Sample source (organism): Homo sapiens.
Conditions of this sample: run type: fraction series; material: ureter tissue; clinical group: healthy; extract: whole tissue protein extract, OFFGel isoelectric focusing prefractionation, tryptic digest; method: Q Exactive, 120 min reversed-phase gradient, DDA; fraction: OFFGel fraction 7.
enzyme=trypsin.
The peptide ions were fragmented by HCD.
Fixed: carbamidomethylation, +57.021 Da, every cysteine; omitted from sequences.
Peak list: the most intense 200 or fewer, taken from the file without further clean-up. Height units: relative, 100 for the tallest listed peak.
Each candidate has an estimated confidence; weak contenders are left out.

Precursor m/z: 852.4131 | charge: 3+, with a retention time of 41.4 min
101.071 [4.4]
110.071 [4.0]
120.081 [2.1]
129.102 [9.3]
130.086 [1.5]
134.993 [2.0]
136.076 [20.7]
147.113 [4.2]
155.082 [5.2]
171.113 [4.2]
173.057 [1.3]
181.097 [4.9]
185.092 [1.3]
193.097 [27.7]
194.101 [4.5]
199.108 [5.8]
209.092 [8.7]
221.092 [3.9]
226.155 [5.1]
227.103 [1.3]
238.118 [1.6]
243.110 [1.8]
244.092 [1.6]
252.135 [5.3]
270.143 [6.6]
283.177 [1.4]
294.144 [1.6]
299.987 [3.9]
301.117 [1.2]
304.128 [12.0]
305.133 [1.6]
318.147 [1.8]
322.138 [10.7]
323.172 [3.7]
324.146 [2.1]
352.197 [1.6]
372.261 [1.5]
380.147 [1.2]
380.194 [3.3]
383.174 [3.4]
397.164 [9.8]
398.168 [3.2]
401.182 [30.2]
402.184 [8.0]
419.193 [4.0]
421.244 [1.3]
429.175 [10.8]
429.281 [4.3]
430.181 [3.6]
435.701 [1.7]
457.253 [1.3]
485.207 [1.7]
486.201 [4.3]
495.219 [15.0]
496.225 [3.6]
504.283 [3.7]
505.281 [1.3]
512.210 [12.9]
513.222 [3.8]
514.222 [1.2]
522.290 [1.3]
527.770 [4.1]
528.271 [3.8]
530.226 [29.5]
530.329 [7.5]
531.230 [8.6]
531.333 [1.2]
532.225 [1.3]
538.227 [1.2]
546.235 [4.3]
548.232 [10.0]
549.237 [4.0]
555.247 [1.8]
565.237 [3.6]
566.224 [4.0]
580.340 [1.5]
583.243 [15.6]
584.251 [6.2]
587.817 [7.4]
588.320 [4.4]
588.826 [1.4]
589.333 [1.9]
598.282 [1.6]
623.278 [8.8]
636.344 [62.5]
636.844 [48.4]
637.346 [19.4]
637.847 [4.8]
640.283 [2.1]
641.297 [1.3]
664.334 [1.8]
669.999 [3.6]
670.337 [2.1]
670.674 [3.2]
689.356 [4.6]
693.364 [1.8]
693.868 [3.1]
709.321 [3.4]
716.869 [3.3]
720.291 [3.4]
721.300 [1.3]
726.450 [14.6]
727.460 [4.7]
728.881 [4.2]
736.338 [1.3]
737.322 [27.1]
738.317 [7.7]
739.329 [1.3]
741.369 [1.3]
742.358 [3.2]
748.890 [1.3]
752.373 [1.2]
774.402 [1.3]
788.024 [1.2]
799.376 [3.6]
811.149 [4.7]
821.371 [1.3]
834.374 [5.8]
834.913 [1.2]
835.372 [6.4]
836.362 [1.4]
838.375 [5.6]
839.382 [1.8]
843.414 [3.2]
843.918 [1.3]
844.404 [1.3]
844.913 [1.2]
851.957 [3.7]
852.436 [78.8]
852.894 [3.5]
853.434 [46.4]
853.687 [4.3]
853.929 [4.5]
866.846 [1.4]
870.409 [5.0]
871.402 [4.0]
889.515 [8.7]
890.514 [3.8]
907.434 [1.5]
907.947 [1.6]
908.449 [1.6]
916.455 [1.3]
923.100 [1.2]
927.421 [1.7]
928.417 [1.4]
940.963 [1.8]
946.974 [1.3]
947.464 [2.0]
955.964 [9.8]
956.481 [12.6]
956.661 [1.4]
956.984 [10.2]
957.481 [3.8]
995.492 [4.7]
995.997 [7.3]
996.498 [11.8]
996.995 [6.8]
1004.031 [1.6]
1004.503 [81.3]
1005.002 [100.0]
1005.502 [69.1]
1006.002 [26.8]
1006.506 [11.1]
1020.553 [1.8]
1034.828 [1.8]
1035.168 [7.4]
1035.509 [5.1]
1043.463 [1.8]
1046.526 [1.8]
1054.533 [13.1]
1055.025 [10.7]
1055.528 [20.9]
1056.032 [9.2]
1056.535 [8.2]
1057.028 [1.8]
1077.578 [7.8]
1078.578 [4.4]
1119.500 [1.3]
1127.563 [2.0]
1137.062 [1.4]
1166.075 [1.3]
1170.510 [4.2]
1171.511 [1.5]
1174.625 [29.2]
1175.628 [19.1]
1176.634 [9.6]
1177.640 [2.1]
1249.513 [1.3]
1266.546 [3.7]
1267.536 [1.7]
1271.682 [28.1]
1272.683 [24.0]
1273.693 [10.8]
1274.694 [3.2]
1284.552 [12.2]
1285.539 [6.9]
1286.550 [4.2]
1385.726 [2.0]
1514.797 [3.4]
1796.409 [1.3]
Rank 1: EPGYTPPGAGN(+0.98)QNPPGMYPVTGPKK
Certainty: possible
Alternatives: EPGYTPPGAGNQ(+0.98)NPPGMYPVTGPKK (possible)
Too few site-determining ions to place the modification firmly.
From protein: Lipoma-preferred partner (LPP, Q93052)
Peak identities (best match): immonium Q (101.071), y(1)-H2O (129.102), y(1)-NH3 (130.086), immonium Y (136.076), y(1) (147.113), int(PG) (155.082), int(GN(+0.98)) (173.057), int(GY-CO) (193.097), int(GY-CO) M+1 (194.101), a(2) (199.108), b(2)-H2O (209.092), int(GY) (221.092), int(PK) (226.155), b(2) (227.103), int(QN) (243.110), int(N(+0.98)Q) (244.092), int(PPG) (252.135), int(GPK) (283.177), int(GYT-H2O) (304.128), int(GYT-H2O) M+1 (305.133), int(PGY) (318.147), int(GYT) (322.138), int(PPGA) (323.172), y(3) (372.261), int(PPGAG) (380.194), int(PPGM) (383.174), int(PGAGN(+0.98)) (398.168), int(PGYT) (419.193), b(4)-H2O (429.175), y(4) (429.281), b(4)-H2O M+1 (430.181), int(PPGAGN(+0.98)) (495.219), int(PPGAGN(+0.98)) M+1 (496.225), b(5)-H2O (530.226), y(5) (530.329), b(5)-H2O M+1 (531.230), y(5) M+1 (531.333), int(PPGMY) (546.235), b(5) (548.232), b(5) M+1 (549.237), y(11)++ (587.817), y(11)++ M+1 (588.320), y(11)++ M+2 (588.826), y(11)++ M+3 (589.333), y(12)++ (636.344), y(12)++ M+1 (636.844), y(12)++ M+2 (637.346), y(12)++ M+3 (637.847), y(13)++ (693.364), y(7) (726.450), y(14)-NH3++ (748.890), y(16)-NH3++ (834.913), y(16)++ (843.414), y(16)++ M+1 (843.918), b(9) (870.409), y(8) (889.515), y(8) M+1 (890.514), b(10) (927.421), b(10) M+1 (928.417), y(19)-H2O++ (946.974), y(19)-NH3++ (947.464), y(19)++ (955.964), y(20)-H2O++ (995.492), y(20)-NH3++ (995.997), y(20)-NH3++ M+1 (996.498), y(20)-NH3++ M+2 (996.995), y(20)++ (1004.503), y(20)++ M+1 (1005.002), y(20)++ M+2 (1005.502), y(20)++ M+3 (1006.002), y(9) (1020.553), y(10) (1077.578), y(10) M+1 (1078.578), y(22)-H2O++ (1127.563), b(12) (1170.510), b(12) M+1 (1171.511), y(11) (1174.625), y(11) M+1 (1175.628), y(11) M+2 (1176.634), y(11) M+3 (1177.640), b(13)-H2O (1266.546), y(12) (1271.682), y(12) M+1 (1272.683), y(12) M+2 (1273.693), y(12) M+3 (1274.694), b(13) (1284.552), y(13) (1385.726)